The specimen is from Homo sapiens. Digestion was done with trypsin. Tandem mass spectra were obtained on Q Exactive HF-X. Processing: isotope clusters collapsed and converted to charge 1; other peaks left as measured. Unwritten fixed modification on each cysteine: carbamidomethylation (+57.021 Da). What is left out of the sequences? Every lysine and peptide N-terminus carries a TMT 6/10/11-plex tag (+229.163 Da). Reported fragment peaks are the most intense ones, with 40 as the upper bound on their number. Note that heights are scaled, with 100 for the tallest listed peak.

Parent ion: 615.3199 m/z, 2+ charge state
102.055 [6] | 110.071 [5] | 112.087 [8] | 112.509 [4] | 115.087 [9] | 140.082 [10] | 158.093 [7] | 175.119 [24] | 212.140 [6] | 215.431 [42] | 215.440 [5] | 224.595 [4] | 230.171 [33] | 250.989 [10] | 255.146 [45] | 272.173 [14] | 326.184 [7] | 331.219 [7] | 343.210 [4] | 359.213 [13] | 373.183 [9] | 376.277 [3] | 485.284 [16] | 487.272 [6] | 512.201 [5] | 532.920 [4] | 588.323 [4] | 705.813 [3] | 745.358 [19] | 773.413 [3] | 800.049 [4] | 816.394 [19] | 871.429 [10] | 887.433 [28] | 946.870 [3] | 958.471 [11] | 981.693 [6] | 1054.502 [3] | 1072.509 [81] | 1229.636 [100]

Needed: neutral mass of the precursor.
By the relation M = (m/z − 1.00728) × 2, M is 1228.625 Da.

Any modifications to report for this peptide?
No, none to report.

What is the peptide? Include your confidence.
EQEEAAAPR (secure, 99%)

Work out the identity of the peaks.
102.055 (Imm-E), 112.087 (Imm-R-17), 158.093 (y1-17), 175.119 (y1), 230.171 (whole tag), 255.146 (y2-17), 272.173 (y2), 326.184 (y3-17), 331.219 (a1), 343.210 (y3), 359.213 (b1), 485.284 (y5), 487.272 (b2), 588.323 (a3), 745.358 (b4), 816.394 (b5), 871.429 (y8), 887.433 (b6), 958.471 (b7), 1229.636 (p)

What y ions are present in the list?
y1, y2, y3, y5 and y8.

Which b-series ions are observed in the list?
b1, b2, b4, b5, b6 and b7.

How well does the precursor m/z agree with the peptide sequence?
The error is +0.1 ppm, given a calculated m/z of 615.3198.